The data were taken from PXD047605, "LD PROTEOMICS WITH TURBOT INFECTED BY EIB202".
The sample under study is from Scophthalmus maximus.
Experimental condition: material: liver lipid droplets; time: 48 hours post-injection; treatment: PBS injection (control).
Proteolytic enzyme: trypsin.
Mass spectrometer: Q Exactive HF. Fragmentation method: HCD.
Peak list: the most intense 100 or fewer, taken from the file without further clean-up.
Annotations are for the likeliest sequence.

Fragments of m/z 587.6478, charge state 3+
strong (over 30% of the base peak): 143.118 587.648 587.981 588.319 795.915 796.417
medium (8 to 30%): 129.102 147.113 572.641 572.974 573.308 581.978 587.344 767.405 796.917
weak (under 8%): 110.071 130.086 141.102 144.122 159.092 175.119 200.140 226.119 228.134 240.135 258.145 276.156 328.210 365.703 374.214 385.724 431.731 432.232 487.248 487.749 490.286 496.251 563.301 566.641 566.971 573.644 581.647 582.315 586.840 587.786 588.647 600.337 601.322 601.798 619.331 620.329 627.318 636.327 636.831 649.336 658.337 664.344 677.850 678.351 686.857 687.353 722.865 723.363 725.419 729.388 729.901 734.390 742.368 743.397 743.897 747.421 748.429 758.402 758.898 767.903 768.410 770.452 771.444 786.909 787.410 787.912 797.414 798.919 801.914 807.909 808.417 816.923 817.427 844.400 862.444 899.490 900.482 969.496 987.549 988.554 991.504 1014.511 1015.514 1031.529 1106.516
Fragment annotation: 147.11 is y1 +K; 276.16 is y2 +E; 490.29 is y4 +TL; 619.33 is y5 +E; 747.42 is y6 +K; 374.21 is y6^2+; 795.92 is y15^2+; 900.48 is b9; 1014.51 is b10 +N; 636.33 is b12^2+ +KE; 686.86 is b13^2+ +T; 743.40 is b14^2+ +L; 807.91 is b15^2+ +E; 129.10 is y1-H2O; 130.09 is y1-NH3; 258.15 is y2-H2O; 601.32 is y5-H2O; 365.70 is y6-NH3^2+; 786.91 is y15-H2O^2+; 787.41 is y15-NH3^2+; 563.30 is b11-NH3^2+; 627.32 is b12-H2O^2+; 677.85 is b13-H2O^2+; 678.35 is b13-NH3^2+; 734.39 is b14-H2O^2+; 798.92 is b15-H2O^2+; 143.12 is a1; 581.65 is p-H2O^3+; 581.98 is p-NH3^3+; 587.65 is p^3+; 200.14 is LN-CO internal; 228.13 is LN internal; 144.12 is a1 isotope; 582.32 is p-NH3^3+ isotope; 587.98 is p^3+ isotope; 588.32 is p^3+ 2nd isotope; 620.33 is y5 isotope; 636.83 is b12^2+ isotope; 687.35 is b13^2+ isotope; 743.90 is b14^2+ isotope; 748.43 is y6 isotope; 787.91 is y15-NH3^2+ isotope; 796.42 is y15^2+ isotope; 796.92 is y15^2+ 2nd isotope; 797.41 is y15^2+ 3rd isotope; 808.42 is b15^2+ isotope; 1015.51 is b10 isotope
Putative IDs:
* [Carbamidomethyl]-LASLNSTVGNKETLEK	90%
Formula: C74H129N21O28
Monoisotopic mass: 1759.9316 Da
Precursor mass error: -5.7 ppm
Share of listed intensity explained: 74%
Neutral mass: 1759.922 Da
Order not fixed by the main ion series: A2-G9